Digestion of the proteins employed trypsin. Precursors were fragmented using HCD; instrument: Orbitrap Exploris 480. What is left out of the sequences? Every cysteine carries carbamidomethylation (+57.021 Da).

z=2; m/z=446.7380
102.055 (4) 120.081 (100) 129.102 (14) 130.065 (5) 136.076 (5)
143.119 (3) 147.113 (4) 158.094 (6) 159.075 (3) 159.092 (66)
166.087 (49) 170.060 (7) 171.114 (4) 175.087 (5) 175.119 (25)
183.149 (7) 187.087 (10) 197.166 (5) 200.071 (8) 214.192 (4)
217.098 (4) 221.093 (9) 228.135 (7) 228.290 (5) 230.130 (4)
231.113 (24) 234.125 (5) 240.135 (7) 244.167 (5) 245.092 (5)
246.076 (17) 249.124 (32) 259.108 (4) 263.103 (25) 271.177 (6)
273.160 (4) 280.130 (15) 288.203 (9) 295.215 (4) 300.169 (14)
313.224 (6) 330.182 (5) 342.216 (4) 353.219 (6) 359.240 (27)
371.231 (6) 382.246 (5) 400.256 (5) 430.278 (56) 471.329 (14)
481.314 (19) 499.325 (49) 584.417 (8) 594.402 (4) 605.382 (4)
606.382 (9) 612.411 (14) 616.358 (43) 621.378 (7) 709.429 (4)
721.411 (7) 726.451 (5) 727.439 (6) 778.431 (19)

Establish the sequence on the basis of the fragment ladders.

A precursor at m/z 446.7380 with charge 2+ means a neutral mass of 891.461 Da.

Starting from water plus a proton (19.018), the y series reads from the C-terminus:
y1 175.119: +156.101 = R
y2 288.203: +113.084 = L/I
y3 359.240: +71.037 = A
y4 430.278: +71.038 = A
y5 616.358: +186.080 = W
The whole peptide (MH+) lies 276.11 above the last y ion, matching maybe E + F; order not shown

Together the steps give <276.11>WAALR, with each open stretch written as its mass. Mass does not tell L from I, so L stands for either.

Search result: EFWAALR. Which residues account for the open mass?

The gap of 276.11 is EF, calculated 276.111.
The peptide's calculated mass is 891.460 Da.

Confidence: 99%
What each peak is:
a1	102.06
imm. F	120.08
y1-NH3	158.09
imm. W	159.09
y1	175.12
a2	249.12
b2-H2O	259.11
y2-NH3	271.18
y2	288.20
y5-NH3^2+	300.17
y3-NH3	342.22
y3	359.24
y4	430.28
y5	616.36
Likely interfering peptide: KLASVINF, 2+, precursor 446.27. Ions: y1 166.09, y2 280.13, b3 313.22, b4 400.26, b5 499.33, b6 612.41, b7 726.45